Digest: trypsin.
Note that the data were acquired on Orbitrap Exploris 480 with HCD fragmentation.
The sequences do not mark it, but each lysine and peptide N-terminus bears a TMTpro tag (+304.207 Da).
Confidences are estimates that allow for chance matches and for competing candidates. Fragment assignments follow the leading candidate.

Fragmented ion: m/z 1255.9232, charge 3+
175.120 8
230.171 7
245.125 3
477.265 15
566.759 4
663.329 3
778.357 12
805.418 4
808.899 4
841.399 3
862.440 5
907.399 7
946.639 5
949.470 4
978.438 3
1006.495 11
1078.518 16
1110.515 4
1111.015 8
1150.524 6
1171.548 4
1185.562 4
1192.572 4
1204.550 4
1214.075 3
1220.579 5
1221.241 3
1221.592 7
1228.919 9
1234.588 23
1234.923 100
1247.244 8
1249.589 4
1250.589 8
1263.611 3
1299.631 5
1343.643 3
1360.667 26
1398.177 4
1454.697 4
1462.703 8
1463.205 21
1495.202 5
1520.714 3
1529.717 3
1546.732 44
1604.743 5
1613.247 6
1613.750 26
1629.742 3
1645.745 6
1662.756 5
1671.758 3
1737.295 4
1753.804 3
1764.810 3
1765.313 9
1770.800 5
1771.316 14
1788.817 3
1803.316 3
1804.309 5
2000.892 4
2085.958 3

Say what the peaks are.
y1 +R 175.120, y9 805.418, y10 +G 862.440, y11 +S 949.470, y12 +G 1006.495, y13 +W 1192.572, y14 +A 1263.611, y15 +P 1360.667, y17 +GE 1546.732, y22 2085.958, y25++ +GAR 1185.562, b2 +GD 477.265, b4 +GE 663.329, b5 +D 778.357, b6 +E 907.399, b7 +A 978.438, b9 +TA 1150.524, b10 +V 1249.589, b19++ 1110.515, y2-NH3 245.125, y15-NH3 1343.643, a10 1221.592, parent-CH4SO+++ 1234.588, b19++ iso1 1111.015

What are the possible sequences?
GDGEDEATAVM[+15.9949]GARPAQQDGEPAWGSGAGAGVTSSR - very strong

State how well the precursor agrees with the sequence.
Calculation gives m/z 1255.9158, hence an error of +5.9 ppm.

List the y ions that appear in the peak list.
y1, y9, y10, y11, y12, y13, y14, y15, y17, y22 and y25.